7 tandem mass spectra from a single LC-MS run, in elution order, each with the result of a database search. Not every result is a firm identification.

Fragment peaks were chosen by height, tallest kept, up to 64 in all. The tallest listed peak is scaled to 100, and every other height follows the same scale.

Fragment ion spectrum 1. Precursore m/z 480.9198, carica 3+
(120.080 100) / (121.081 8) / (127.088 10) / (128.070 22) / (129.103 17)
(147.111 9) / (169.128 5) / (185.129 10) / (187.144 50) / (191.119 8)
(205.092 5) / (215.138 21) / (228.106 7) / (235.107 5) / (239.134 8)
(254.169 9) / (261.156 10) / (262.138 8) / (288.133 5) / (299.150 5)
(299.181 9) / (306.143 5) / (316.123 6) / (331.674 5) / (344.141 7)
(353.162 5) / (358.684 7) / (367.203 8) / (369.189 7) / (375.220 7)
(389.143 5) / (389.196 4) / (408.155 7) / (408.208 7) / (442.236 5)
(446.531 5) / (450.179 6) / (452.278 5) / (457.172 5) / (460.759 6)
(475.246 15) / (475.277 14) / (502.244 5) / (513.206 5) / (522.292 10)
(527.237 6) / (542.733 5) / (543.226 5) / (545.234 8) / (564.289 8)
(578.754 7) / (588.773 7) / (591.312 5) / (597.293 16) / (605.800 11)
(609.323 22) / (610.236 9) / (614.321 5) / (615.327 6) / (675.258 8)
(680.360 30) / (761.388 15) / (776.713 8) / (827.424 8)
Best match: TLNNK(+43.01)FASFIDK
Confidence: 0.85
Peak identities:
(120.080 100) immonium F / (121.081 8) unknown / (127.088 10) unknown / (128.070 22) unknown / (129.103 17) y1-H2O
(147.111 9) y1 / (169.128 5) unknown / (185.129 10) unknown / (187.144 50) a2 / (191.119 8) unknown
(205.092 5) unknown / (215.138 21) b2 / (228.106 7) unknown / (235.107 5) int(SF) / (239.134 8) unknown
(254.169 9) unknown / (261.156 10) int(FI) / (262.138 8) y2 / (288.133 5) int(FAS-H2O) / (299.150 5) b5-NH3++
(299.181 9) unknown / (306.143 5) int(FAS) / (316.123 6) unknown / (331.674 5) y6-H2O++ / (344.141 7) unknown
(353.162 5) unknown / (358.684 7) unknown / (367.203 8) unknown / (369.189 7) unknown / (375.220 7) y3
(389.143 5) unknown / (389.196 4) unknown / (408.155 7) unknown / (408.208 7) b7-NH3++ / (442.236 5) unknown
(446.531 5) unknown / (450.179 6) unknown / (452.278 5) unknown / (457.172 5) unknown / (460.759 6) unknown
(475.246 15) parent-NH3+++ / (475.277 14) unknown / (502.244 5) unknown / (513.206 5) unknown / (522.292 10) y4
(527.237 6) unknown / (542.733 5) unknown / (543.226 5) unknown / (545.234 8) unknown / (564.289 8) unknown
(578.754 7) unknown / (588.773 7) unknown / (591.312 5) y5-H2O / (597.293 16) b5-NH3 / (605.800 11) unknown
(609.323 22) y5 / (610.236 9) unknown / (614.321 5) b5 / (615.327 6) unknown / (675.258 8) unknown
(680.360 30) y6 / (761.388 15) b6 / (776.713 8) unknown / (827.424 8) y7

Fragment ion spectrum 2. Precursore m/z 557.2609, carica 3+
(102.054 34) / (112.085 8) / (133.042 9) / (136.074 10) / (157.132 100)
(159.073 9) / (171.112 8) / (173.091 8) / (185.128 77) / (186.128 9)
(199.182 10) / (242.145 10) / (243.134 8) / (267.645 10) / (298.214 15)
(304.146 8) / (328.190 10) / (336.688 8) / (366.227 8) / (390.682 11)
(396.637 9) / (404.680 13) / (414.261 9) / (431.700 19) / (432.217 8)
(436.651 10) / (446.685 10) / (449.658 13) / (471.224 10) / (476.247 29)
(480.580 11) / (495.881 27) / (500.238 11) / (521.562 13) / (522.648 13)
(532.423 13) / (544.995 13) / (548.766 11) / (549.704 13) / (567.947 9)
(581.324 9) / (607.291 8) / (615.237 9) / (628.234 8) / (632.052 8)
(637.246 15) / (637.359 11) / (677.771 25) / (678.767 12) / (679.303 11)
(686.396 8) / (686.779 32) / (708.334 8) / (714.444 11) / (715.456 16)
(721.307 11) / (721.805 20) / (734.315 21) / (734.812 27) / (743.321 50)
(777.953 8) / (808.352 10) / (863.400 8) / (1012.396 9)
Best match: unassigned

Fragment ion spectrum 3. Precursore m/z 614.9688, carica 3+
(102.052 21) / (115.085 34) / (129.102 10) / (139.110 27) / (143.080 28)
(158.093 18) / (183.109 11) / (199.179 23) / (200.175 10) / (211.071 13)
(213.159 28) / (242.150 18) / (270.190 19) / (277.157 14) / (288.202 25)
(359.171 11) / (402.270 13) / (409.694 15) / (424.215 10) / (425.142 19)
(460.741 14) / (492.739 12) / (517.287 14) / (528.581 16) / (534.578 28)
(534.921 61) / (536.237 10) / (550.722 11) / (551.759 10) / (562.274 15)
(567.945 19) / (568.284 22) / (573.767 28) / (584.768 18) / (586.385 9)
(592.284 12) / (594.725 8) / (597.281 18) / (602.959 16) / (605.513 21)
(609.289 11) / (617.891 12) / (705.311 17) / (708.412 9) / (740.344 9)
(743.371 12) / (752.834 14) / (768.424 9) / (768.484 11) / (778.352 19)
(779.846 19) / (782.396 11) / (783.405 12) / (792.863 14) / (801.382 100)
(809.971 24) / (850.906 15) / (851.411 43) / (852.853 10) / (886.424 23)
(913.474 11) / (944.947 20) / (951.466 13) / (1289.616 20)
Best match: AAVPSGASTGIYEALELR + a calcium ion in place of two protons (+37.947 Da) (site open)
Confidence: 0.40
Peak identities:
(102.052 21) unknown / (115.085 34) a2 / (129.102 10) unknown / (139.110 27) unknown / (143.080 28) b2
(158.093 18) y1-NH3 / (183.109 11) unknown / (199.179 23) unknown / (200.175 10) unknown / (211.071 13) unknown
(213.159 28) unknown / (242.150 18) b3 / (270.190 19) y2-H2O / (277.157 14) unknown / (288.202 25) y2
(359.171 11) unknown / (402.270 13) unknown / (409.694 15) unknown / (424.215 10) unknown / (425.142 19) unknown
(460.741 14) unknown / (492.739 12) unknown / (517.287 14) unknown / (528.581 16) unknown / (534.578 28) unknown
(534.921 61) unknown / (536.237 10) unknown / (550.722 11) unknown / (551.759 10) unknown / (562.274 15) unknown
(567.945 19) unknown / (568.284 22) y4 / (573.767 28) unknown / (584.768 18) unknown / (586.385 9) unknown
(592.284 12) unknown / (594.725 8) unknown / (597.281 18) unknown / (602.959 16) unknown / (605.513 21) unknown
(609.289 11) parent-NH3+++ / (617.891 12) unknown / (705.311 17) unknown / (708.412 9) unknown / (740.344 9) unknown
(743.371 12) unknown / (752.834 14) unknown / (768.424 9) unknown / (768.484 11) unknown / (778.352 19) unknown
(779.846 19) unknown / (782.396 11) unknown / (783.405 12) unknown / (792.863 14) y15-NH3++ / (801.382 100) y15++
(809.971 24) unknown / (850.906 15) y16++ / (851.411 43) unknown / (852.853 10) unknown / (886.424 23) y17++
(913.474 11) unknown / (944.947 20) unknown / (951.466 13) unknown / (1289.616 20) y11

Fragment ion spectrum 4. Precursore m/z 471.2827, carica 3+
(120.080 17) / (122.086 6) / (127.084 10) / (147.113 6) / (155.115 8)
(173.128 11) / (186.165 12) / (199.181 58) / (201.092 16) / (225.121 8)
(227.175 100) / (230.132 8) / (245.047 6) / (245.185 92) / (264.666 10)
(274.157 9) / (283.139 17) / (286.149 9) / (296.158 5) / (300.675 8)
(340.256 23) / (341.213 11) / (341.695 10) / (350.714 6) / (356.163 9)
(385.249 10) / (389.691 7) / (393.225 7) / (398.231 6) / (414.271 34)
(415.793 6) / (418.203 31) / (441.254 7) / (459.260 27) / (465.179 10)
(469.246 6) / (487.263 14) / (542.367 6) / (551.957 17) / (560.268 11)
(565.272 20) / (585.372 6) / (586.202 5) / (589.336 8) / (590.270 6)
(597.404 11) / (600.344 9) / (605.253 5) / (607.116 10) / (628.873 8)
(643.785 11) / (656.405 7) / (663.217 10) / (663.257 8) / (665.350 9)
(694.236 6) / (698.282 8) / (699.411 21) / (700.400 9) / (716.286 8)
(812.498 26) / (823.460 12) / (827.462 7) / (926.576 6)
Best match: LLEMILNK(+43.01)PGLK
Confidence: 0.90
Peak identities:
(120.080 17) unknown / (122.086 6) y2-NH3++ / (127.084 10) unknown / (147.113 6) y1 / (155.115 8) unknown
(173.128 11) unknown / (186.165 12) unknown / (199.181 58) a2 / (201.092 16) unknown / (225.121 8) unknown
(227.175 100) b2 / (230.132 8) unknown / (245.047 6) unknown / (245.185 92) unknown / (264.666 10) unknown
(274.157 9) unknown / (283.139 17) unknown / (286.149 9) unknown / (296.158 5) unknown / (300.675 8) unknown
(340.256 23) unknown / (341.213 11) unknown / (341.695 10) y6-NH3++ / (350.714 6) unknown / (356.163 9) unknown
(385.249 10) unknown / (389.691 7) unknown / (393.225 7) unknown / (398.231 6) unknown / (414.271 34) y4
(415.793 6) unknown / (418.203 31) unknown / (441.254 7) unknown / (459.260 27) a4 / (465.179 10) unknown
(469.246 6) b4-H2O / (487.263 14) b4 / (542.367 6) unknown / (551.957 17) unknown / (560.268 11) unknown
(565.272 20) unknown / (585.372 6) y5 / (586.202 5) unknown / (589.336 8) unknown / (590.270 6) unknown
(597.404 11) unknown / (600.344 9) b5 / (605.253 5) unknown / (607.116 10) unknown / (628.873 8) unknown
(643.785 11) unknown / (656.405 7) unknown / (663.217 10) unknown / (663.257 8) unknown / (665.350 9) unknown
(694.236 6) unknown / (698.282 8) unknown / (699.411 21) y6 / (700.400 9) unknown / (716.286 8) unknown
(812.498 26) y7 / (823.460 12) unknown / (827.462 7) b7 / (926.576 6) unknown

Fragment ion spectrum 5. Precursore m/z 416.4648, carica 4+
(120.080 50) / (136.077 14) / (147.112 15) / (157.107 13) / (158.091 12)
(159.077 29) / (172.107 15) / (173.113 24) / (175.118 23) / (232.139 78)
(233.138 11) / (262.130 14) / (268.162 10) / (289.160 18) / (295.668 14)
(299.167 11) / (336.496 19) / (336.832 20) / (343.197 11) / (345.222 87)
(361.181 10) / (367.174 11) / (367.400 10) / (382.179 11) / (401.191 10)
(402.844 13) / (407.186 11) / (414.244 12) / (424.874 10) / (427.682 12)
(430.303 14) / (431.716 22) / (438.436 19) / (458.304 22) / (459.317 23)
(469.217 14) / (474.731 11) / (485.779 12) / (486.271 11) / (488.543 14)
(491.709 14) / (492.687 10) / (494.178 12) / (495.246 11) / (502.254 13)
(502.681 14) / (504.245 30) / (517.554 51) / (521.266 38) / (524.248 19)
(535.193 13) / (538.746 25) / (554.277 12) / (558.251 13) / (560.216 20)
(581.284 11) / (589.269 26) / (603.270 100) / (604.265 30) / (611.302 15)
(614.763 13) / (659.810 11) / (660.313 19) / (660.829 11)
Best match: TGAIVDVPVGEELLGR with a calcium ion in place of two protons (+37.947 Da) (unlocalised)
Confidence: 0.90
Peak identities:
(120.080 50) unknown / (136.077 14) unknown / (147.112 15) unknown / (157.107 13) y1-H2O / (158.091 12) y1-NH3
(159.077 29) b2 / (172.107 15) unknown / (173.113 24) y3++ / (175.118 23) y1 / (232.139 78) y2
(233.138 11) unknown / (262.130 14) unknown / (268.162 10) unknown / (289.160 18) unknown / (295.668 14) unknown
(299.167 11) unknown / (336.496 19) unknown / (336.832 20) unknown / (343.197 11) b4 / (345.222 87) y3
(361.181 10) unknown / (367.174 11) unknown / (367.400 10) unknown / (382.179 11) unknown / (401.191 10) unknown
(402.844 13) unknown / (407.186 11) unknown / (414.244 12) unknown / (424.874 10) unknown / (427.682 12) unknown
(430.303 14) unknown / (431.716 22) unknown / (438.436 19) unknown / (458.304 22) y4 / (459.317 23) unknown
(469.217 14) unknown / (474.731 11) unknown / (485.779 12) unknown / (486.271 11) unknown / (488.543 14) unknown
(491.709 14) unknown / (492.687 10) unknown / (494.178 12) unknown / (495.246 11) y9-H2O++ / (502.254 13) unknown
(502.681 14) unknown / (504.245 30) y9++ / (517.554 51) unknown / (521.266 38) unknown / (524.248 19) unknown
(535.193 13) unknown / (538.746 25) unknown / (554.277 12) unknown / (558.251 13) unknown / (560.216 20) unknown
(581.284 11) unknown / (589.269 26) unknown / (603.270 100) unknown / (604.265 30) unknown / (611.302 15) y11++
(614.763 13) unknown / (659.810 11) unknown / (660.313 19) unknown / (660.829 11) y12++

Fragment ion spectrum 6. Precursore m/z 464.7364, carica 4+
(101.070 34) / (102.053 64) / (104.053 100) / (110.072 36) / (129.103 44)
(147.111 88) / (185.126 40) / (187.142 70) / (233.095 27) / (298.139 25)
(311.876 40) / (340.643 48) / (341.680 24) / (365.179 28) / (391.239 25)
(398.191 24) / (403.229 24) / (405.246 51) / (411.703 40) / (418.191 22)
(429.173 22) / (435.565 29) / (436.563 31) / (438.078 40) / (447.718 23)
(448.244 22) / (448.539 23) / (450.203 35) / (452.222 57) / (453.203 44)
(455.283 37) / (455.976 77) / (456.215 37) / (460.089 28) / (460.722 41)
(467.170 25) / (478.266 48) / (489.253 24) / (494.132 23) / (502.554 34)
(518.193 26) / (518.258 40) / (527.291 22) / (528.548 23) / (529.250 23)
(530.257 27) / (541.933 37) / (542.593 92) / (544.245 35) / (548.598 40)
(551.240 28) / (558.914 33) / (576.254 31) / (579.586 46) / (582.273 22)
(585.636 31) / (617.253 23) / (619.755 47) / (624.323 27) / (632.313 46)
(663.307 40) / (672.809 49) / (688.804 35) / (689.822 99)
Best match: unassigned

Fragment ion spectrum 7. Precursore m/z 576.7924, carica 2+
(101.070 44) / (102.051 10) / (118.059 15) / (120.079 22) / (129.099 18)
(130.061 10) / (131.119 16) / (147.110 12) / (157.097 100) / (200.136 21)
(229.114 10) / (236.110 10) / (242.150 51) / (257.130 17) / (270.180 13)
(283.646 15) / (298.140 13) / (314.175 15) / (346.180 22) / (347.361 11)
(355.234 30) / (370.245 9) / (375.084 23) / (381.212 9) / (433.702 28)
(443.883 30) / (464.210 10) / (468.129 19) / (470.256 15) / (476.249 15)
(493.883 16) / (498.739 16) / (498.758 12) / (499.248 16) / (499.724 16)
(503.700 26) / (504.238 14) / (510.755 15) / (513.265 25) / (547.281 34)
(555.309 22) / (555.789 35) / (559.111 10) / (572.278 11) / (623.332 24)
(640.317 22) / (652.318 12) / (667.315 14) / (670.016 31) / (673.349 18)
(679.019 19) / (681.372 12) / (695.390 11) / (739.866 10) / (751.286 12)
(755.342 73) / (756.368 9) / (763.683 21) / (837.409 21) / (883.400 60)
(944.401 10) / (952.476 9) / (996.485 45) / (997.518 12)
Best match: (+43.01)-LLQDFFNGR
Confidence: 0.90
Peak identities:
(101.070 44) immonium Q / (102.051 10) unknown / (118.059 15) unknown / (120.079 22) immonium F / (129.099 18) unknown
(130.061 10) unknown / (131.119 16) unknown / (147.110 12) unknown / (157.097 100) b1 / (200.136 21) unknown
(229.114 10) unknown / (236.110 10) unknown / (242.150 51) unknown / (257.130 17) unknown / (270.180 13) b2
(283.646 15) unknown / (298.140 13) unknown / (314.175 15) unknown / (346.180 22) y3 / (347.361 11) unknown
(355.234 30) unknown / (370.245 9) a3 / (375.084 23) unknown / (381.212 9) b3-NH3 / (433.702 28) unknown
(443.883 30) unknown / (464.210 10) unknown / (468.129 19) unknown / (470.256 15) unknown / (476.249 15) unknown
(493.883 16) unknown / (498.739 16) unknown / (498.758 12) unknown / (499.248 16) unknown / (499.724 16) unknown
(503.700 26) unknown / (504.238 14) unknown / (510.755 15) unknown / (513.265 25) b4 / (547.281 34) unknown
(555.309 22) unknown / (555.789 35) unknown / (559.111 10) unknown / (572.278 11) unknown / (623.332 24) unknown
(640.317 22) y5 / (652.318 12) unknown / (667.315 14) unknown / (670.016 31) unknown / (673.349 18) unknown
(679.019 19) unknown / (681.372 12) unknown / (695.390 11) unknown / (739.866 10) unknown / (751.286 12) unknown
(755.342 73) y6 / (756.368 9) unknown / (763.683 21) unknown / (837.409 21) unknown / (883.400 60) y7
(944.401 10) unknown / (952.476 9) unknown / (996.485 45) y8 / (997.518 12) unknown

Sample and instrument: The biological source of the sample is Homo sapiens. Proteomic effects of CRISPR/Cas9-mediated POR knockdown in the human hepatic cell line HepaRG were studied. Two independent POR knockdown lines were compared with a vector control line using label-free LC-MS/MS, with three biological replicates each. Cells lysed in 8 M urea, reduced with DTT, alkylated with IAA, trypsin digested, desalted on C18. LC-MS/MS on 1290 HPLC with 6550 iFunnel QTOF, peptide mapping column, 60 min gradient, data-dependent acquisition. Experimental condition: strain: HepaRG; material: differentiated HepaRG cells. Proteolysis was carried out with trypsin. Which instrument? 6550 iFunnel Q-TOF LC/MS.